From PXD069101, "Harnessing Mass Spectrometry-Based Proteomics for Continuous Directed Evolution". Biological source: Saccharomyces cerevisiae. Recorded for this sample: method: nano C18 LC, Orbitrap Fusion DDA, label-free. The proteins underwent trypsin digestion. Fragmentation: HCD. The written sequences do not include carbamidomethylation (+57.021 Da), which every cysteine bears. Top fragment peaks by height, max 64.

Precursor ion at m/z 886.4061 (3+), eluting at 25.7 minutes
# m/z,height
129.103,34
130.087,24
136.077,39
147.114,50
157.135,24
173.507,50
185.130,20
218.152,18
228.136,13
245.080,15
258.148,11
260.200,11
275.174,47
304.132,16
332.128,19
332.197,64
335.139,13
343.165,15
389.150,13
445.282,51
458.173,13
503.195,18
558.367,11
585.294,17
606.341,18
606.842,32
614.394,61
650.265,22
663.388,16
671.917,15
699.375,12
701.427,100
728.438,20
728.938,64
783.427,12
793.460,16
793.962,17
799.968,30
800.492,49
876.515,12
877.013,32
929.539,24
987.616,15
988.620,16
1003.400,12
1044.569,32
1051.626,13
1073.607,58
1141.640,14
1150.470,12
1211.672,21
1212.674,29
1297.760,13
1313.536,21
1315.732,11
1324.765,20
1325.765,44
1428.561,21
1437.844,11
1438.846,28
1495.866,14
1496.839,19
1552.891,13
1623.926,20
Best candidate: [Gln->pyro-Glu]-QGYGNFDTHFYDGQDEVSPSGLLK
Estimated probability: 0.99
Not ruled out: -
Chemical formula: C119H165N29O41 | Calculated monoisotopic mass: 2656.1718 Da | Error: +9.3 ppm | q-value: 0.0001 | Protein match: Alpha-ketoglutarate-dependent sulfonate dioxygenase (JLP1, Q12358) | Taxon: Saccharomyces cerevisiae | Precursor neutral mass: 2656.196 Da | Order not shown by the fragments: Q1-Y3, D7-H9, G13-Q14, P19-L22
Labelled peaks: 147.11 -> y1; 260.20 -> y2; 614.39 -> y6; 701.43 -> y7; 800.49 -> y8; 929.54 -> y9; 1044.57 -> y10; 332.13 -> b3; 389.15 -> b4; 503.20 -> b5; 650.27 -> b6; 1003.40 -> b9; 1150.47 -> b10; 1313.54 -> b11; 1428.56 -> b12; 129.10 -> y1-H2O; 130.09 -> y1-NH3; 304.13 -> a3; 258.15 -> int. SGL; 335.14 -> int. YGN; 136.08 -> imm Y